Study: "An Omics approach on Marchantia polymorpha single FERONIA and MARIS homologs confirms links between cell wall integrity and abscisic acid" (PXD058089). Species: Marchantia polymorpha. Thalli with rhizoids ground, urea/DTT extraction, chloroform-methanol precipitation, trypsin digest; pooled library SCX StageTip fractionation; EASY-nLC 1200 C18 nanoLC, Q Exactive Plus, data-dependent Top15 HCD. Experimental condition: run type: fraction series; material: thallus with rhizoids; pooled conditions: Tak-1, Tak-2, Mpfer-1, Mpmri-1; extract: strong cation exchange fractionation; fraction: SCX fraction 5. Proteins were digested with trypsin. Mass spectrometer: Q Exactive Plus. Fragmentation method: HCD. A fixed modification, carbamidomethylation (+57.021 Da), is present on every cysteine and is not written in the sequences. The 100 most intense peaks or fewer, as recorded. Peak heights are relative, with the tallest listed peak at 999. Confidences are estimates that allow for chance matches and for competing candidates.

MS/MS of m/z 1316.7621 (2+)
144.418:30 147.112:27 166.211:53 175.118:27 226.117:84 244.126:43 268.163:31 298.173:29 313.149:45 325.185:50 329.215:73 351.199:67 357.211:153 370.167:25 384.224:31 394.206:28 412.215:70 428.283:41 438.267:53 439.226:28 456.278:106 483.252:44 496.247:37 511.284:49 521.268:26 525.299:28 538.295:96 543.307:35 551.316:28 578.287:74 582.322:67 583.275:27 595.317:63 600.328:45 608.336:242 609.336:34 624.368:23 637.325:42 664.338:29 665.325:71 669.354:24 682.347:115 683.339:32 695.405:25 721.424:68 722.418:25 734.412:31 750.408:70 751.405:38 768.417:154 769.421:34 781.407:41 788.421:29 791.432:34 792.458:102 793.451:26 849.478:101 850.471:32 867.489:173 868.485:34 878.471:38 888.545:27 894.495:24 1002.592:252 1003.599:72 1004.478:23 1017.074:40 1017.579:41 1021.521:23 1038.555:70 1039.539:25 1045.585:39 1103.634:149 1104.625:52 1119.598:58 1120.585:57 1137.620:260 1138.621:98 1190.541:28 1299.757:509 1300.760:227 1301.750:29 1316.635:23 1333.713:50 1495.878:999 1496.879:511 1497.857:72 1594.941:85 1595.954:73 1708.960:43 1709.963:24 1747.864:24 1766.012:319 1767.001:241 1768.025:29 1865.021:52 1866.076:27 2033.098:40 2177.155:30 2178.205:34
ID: ATALVSGPAVGNVPVPVTPIAIGSLGFK (confidence 0.99)
Modified residues: none | Formula: C122H202N30O34 | Mass error: +3.7 ppm | Intensity explained: 77% | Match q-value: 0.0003 | Order not fixed by the main ion series: A1-A3, P8-A9, G11-N12, P14-V15, P16-V17, P19-I20, S24-L25, G26-F27
Ion assignments: 147.112: y1, 226.117: b3-H2O, 244.126: b3, 268.163: int. PAV, 298.173: int. PVT, 313.149: int. SGPA, 325.185: int. GPAV, 329.215: a4, 351.199: y3, 357.211: b4, 428.283: a5, 438.267: b5-H2O, 439.226: int. PAVGN, 456.278: b5, 525.299: b6-H2O, 538.295: int. PAVGNV, 543.307: b6, 551.316: y5, 582.322: b7-H2O, 600.328: b7, 608.336: y6, 609.336: y6 M+1, 721.424: y7, 750.408: b9-H2O, 751.405: b9-H2O M+1, 768.417: b9, 769.421: b9 M+1, 792.458: y8, 849.478: b10-H2O, 867.489: b10, 868.485: b10 M+1, 1002.592: y10, 1003.599: y10 M+1, 1017.074: y21++, 1017.579: y21++ M+1, 1021.521: b12-NH3, 1038.555: b12, 1045.585: y22++, 1103.634: y11, 1119.598: b13-H2O, 1120.585: b13-NH3, 1137.620: b13, 1138.621: b13 M+1, 1299.757: y13, 1300.760: y13 M+1, 1495.878: y15, 1496.879: y15 M+1, 1594.941: y16, 1595.954: y16 M+1, 1766.012: y18, 1767.001: y18 M+1